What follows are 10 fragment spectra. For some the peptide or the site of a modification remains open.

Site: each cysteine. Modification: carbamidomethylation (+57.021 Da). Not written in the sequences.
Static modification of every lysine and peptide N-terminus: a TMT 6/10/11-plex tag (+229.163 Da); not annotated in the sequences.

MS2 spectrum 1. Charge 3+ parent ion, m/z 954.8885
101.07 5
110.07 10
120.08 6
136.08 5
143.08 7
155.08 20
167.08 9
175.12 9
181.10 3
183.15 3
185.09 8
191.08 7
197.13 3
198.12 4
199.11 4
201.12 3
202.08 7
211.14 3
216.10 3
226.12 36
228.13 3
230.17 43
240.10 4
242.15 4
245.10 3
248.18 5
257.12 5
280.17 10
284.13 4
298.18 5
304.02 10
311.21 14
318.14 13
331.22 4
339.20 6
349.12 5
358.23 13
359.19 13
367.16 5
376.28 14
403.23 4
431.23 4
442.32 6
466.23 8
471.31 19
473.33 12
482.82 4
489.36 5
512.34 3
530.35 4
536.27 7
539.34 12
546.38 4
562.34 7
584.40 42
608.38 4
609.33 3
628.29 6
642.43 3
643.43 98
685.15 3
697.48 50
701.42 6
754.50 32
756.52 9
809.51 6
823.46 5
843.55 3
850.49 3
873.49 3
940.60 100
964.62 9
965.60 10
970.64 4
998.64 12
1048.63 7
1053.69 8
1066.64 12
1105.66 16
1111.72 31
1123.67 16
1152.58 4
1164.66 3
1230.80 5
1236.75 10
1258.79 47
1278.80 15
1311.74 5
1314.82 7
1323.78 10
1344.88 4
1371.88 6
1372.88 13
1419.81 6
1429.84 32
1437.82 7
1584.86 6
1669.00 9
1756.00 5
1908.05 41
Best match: QILLGPNTGLSGGM[Oxidation]PGALPSLPGKI
Reliability: 0.99
Theoretical neutral mass: 2861.6454 Da
Matched intensity: 59%
Explained peaks: 101.07 Q immonium, 155.08 int GP, 167.08 int PS-H2O, 183.15 int LP-CO, 185.09 int PS, 201.12 int LS, 202.08 int SGG, 211.14 int LP, 216.10 int NT, 226.12 int PGA, 230.17 cleaved tag, 242.15 int GAL, 245.10 int M[Oxidation]P, 280.17 int LPS-H2O, 298.18 int LPS, 339.20 int PGAL, 349.12 int SGGM[Oxidation], 358.23 b1, 359.19 int TGLS, 471.31 b2, 489.36 y2, 512.34 int PGK, 546.38 y3, 584.40 b3, 643.43 y4, 697.48 b4, 754.50 b5, 756.52 y5, 809.51 int PSLPGK, 843.55 y6, 940.60 y7, 965.60 b7, 1048.63 b8-H2O, 1053.69 y8, 1066.64 b8, 1105.66 b9-H2O, 1123.67 b9, 1236.75 b10, 1278.80 y11, 1323.78 b11, 1419.81 b13-H2O, 1437.82 b13, 1584.86 b14

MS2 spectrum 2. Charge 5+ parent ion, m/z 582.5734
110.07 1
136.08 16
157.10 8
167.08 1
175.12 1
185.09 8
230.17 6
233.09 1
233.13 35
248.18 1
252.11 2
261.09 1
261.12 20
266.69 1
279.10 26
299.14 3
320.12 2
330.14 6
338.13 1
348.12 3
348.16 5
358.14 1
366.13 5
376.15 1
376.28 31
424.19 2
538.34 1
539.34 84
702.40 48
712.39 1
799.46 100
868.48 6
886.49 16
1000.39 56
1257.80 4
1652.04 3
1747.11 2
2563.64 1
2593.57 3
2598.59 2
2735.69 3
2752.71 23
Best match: DVKPKPIADAKAPEKR
Reliability: 0.60
Explained peaks: 175.12 y1, 230.17 cleaved tag, 266.69 y2++, 1257.80 y7, 1652.04 b9

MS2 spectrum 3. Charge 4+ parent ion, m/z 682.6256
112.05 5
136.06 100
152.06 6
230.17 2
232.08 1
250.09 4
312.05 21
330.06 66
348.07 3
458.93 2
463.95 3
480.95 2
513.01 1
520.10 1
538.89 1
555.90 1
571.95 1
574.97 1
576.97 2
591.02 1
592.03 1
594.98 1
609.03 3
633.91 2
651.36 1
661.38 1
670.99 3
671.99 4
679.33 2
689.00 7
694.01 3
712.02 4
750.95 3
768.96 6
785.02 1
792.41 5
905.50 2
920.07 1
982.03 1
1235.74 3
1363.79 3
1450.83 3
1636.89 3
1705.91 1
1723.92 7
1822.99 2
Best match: M[Oxidation]SQSIIVSGESGAGKTENTK
Reliability: 0.90
Theoretical neutral mass: 2726.4729 Da
Matched intensity: 11%
Explained peaks: 230.17 cleaved tag, 679.33 b4, 792.41 b5, 905.50 b6, 1235.74 y7, 1363.79 y9, 1450.83 y10, 1636.89 y12, 1705.91 y13-H2O, 1723.92 y13, 1822.99 y14

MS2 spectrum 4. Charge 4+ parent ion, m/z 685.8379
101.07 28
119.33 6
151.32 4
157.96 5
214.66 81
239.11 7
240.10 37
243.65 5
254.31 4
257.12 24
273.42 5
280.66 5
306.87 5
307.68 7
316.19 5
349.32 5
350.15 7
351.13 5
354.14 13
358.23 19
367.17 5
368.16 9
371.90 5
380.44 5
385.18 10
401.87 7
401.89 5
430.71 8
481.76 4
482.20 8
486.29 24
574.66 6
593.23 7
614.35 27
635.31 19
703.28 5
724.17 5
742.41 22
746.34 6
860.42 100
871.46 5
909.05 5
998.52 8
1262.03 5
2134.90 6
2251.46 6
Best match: QQQQQQQQNQQQQPQSSQGTR
Reliability: 0.90
Theoretical neutral mass: 2739.3236 Da
Matched intensity: 45%
Explained peaks: 101.07 Q immonium, 358.23 b1, 385.18 int QQQ, 430.71 y8++, 486.29 b2, 614.35 b3, 635.31 y6, 742.41 b4, 746.34 y7-NH3, 860.42 y8, 998.52 b6

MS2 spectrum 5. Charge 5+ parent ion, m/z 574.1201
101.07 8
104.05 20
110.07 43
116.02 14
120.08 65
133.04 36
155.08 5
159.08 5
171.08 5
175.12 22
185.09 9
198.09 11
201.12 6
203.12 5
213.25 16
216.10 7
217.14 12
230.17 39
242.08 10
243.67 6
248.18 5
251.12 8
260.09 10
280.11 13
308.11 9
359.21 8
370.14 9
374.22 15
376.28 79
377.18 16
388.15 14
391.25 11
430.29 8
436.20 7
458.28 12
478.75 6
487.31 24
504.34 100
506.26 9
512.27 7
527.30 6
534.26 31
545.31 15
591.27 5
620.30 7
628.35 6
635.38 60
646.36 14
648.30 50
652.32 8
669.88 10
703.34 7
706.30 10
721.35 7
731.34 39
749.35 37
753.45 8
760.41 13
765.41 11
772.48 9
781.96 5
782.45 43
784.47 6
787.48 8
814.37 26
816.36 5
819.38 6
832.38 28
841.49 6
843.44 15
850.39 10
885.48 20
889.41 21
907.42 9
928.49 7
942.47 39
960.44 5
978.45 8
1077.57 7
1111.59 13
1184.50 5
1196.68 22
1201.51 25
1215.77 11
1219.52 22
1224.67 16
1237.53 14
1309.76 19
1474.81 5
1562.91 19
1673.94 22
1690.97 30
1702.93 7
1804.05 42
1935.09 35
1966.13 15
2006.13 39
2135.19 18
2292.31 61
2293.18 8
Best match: EVSTNTAMIQTSKTEITELRR
Reliability: 0.99
Theoretical neutral mass: 2865.5636 Da
Matched intensity: 21%
Explained peaks: 101.07 Q immonium, 104.05 M immonium, 175.12 y1, 230.17 cleaved tag, 359.21 b1, 430.29 a2, 458.28 b2, 527.30 b3-H2O, 545.31 b3, 628.35 b4-H2O, 646.36 b4, 760.41 b5, 781.96 y11++, 787.48 y6, 843.44 b6-H2O, 1562.91 y11, 1673.94 y12-NH3, 1690.97 y12, 1804.05 y13, 1935.09 y14, 2006.13 y15

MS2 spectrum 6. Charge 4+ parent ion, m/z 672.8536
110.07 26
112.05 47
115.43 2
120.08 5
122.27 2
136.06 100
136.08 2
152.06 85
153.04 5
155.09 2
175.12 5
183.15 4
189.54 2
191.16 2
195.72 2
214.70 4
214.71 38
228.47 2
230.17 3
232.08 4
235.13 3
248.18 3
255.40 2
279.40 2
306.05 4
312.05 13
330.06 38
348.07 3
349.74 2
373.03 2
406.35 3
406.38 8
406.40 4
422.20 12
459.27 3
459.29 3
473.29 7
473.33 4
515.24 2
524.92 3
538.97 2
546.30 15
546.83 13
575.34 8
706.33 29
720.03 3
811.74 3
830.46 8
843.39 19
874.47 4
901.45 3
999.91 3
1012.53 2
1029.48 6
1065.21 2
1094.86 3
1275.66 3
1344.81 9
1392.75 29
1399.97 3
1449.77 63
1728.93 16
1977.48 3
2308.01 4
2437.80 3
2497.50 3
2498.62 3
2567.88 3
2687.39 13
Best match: TKEQFGQDGPISVHCSAGVGR
Reliability: 0.99
Theoretical neutral mass: 2687.3855 Da
Matched intensity: 36%
Explained peaks: 110.07 H immonium, 120.08 F immonium, 175.12 y1, 230.17 cleaved tag, 422.20 y8++, 459.27 y5, 473.29 b4++, 515.24 y10++, 546.30 y6, 546.83 b5++, 575.34 b6++, 706.33 y7, 830.46 b11++, 843.39 y8, 1029.48 y10, 1392.75 b8, 1449.77 b9, 1728.93 b12-H2O

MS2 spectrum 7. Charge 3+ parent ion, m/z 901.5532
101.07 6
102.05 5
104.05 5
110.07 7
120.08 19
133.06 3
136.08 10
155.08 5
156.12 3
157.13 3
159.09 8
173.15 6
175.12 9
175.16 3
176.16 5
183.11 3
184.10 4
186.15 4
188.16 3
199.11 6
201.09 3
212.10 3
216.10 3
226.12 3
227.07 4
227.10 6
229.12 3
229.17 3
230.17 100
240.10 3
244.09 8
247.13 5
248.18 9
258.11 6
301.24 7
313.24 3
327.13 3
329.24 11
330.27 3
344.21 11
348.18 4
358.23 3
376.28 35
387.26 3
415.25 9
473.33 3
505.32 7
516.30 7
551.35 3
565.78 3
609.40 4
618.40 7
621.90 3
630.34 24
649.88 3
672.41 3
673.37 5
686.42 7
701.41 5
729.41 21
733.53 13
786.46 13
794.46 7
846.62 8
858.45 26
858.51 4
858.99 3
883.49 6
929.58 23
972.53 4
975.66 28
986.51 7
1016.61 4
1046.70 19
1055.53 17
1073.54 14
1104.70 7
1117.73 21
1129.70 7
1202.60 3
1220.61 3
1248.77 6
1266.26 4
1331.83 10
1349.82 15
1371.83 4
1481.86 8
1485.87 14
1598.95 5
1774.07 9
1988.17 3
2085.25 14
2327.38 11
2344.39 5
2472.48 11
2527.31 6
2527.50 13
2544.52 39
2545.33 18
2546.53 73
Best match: QKVDSLLENLEKIEK
Reliability: 0.99
Theoretical neutral mass: 2701.6401 Da
Matched intensity: 32%
Explained peaks: 101.07 Q immonium, 102.05 E immonium, 230.17 cleaved tag, 358.23 b1, 376.28 y1, 505.32 y2, 609.40 y6++, 618.40 y3, 621.90 b7++, 686.42 b8++, 929.58 b4, 975.66 y4, 1016.61 b5, 1104.70 y5, 1129.70 b6, 1331.83 y7, 1371.83 b8, 1485.87 b9, 1598.95 b10, 1774.07 y11, 1988.17 y13, 2085.25 b12, 2327.38 b14

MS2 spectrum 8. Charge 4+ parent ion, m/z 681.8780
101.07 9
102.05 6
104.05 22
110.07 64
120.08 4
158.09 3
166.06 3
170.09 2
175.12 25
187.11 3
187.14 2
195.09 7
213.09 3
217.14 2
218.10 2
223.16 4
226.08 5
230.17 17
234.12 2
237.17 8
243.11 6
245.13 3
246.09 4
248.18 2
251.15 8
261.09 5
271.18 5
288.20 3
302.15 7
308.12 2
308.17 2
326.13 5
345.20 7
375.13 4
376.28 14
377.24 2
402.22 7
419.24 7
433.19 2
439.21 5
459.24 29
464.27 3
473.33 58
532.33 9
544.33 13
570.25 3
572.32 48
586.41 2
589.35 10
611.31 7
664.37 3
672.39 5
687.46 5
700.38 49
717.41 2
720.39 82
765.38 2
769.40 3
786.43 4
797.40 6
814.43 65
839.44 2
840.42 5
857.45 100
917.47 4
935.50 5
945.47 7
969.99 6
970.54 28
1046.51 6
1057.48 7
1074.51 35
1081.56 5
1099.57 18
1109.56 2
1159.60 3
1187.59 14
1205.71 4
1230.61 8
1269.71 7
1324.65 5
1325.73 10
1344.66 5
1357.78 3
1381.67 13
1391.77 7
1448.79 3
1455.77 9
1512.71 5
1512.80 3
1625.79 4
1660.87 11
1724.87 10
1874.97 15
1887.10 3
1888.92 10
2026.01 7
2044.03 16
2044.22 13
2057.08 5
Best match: FSM[Oxidation]PGFKGEGPDVDVTLPK
Reliability: 0.90
Theoretical neutral mass: 2723.4813 Da
Matched intensity: 20%
Explained peaks: 102.05 E immonium, 104.05 M immonium, 120.08 F immonium, 230.17 cleaved tag, 237.17 y2++, 376.28 y1, 377.24 b1, 464.27 b2, 473.33 y2, 586.41 y3, 611.31 b3, 687.46 y4, 765.38 b5, 969.99 b14++, 1205.71 b7-CH4SO, 1269.71 b7, 1391.77 b9-CH4SO, 1448.79 b10-CH4SO, 1455.77 b9, 1512.80 b10, 1660.87 b12-CH4SO, 1724.87 b12, 1874.97 b14-CH4SO

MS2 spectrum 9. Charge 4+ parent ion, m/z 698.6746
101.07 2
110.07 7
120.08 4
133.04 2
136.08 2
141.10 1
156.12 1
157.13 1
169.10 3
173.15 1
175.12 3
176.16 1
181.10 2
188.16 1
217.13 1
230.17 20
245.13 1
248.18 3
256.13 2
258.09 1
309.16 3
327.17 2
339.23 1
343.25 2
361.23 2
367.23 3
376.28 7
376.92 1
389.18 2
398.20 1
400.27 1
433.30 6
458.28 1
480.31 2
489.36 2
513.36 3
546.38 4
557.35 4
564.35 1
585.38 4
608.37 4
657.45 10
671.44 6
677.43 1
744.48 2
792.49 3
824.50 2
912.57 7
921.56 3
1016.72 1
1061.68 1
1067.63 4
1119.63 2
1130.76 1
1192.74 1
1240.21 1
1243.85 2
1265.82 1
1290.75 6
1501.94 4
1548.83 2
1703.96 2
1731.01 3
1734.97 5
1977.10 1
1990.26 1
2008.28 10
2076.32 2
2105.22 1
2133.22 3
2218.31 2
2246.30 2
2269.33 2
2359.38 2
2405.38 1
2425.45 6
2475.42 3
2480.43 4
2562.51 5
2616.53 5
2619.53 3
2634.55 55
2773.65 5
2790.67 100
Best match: HLQLAIRNDEELNKLLGK
Reliability: 0.99
Theoretical neutral mass: 2790.6688 Da
Matched intensity: 24%
Explained peaks: 101.07 Q immonium, 110.07 H immonium, 230.17 cleaved tag, 339.23 a1, 361.23 b4++, 367.23 b1, 376.28 y1, 433.30 y2, 480.31 b2, 546.38 y3, 608.37 b3, 792.49 b5, 1016.72 y5, 1061.68 b7, 1130.76 y6, 1243.85 y7, 1290.75 b9, 1501.94 y9, 1548.83 b11, 1731.01 y11, 2105.22 a14, 2133.22 b14, 2218.31 a15, 2246.30 b15, 2359.38 b16, 2425.45 y17

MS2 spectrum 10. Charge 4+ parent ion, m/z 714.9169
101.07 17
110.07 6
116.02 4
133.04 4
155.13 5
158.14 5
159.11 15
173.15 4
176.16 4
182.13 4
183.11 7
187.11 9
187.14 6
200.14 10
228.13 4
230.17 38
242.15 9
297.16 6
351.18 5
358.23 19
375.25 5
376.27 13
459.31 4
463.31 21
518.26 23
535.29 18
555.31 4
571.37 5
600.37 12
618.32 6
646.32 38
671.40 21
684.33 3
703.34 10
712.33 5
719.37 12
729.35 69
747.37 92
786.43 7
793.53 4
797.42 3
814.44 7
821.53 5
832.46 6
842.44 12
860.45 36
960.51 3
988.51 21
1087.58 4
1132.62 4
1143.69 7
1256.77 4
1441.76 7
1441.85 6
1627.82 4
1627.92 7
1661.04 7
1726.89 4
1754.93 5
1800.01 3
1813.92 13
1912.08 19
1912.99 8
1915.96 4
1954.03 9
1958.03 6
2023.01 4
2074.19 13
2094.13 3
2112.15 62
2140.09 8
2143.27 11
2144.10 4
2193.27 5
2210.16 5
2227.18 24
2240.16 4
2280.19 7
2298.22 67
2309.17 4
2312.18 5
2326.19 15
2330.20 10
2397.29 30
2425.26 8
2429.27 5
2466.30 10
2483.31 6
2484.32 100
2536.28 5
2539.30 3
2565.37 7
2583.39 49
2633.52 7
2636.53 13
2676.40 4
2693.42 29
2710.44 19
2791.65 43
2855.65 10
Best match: AKYPSLGQKPGGSDFLM[Oxidation]K
Reliability: 0.60
Explained peaks: 101.07 Q immonium, 230.17 cleaved tag, 376.27 y1, 459.31 y2-CH4SO, 793.53 a3, 821.53 b3, 832.46 y11-H2O++, 1132.62 y9-CH4SO, 1661.04 b9, 2074.19 b14

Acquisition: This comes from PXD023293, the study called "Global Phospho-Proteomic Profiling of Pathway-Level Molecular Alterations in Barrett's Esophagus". Species sampled: Homo sapiens. Peptides were generated by digestion with trypsin. The spectra were recorded on Q Exactive HF-X. Fragment peaks have been charge-reduced to 1+ wherever their charge could be determined.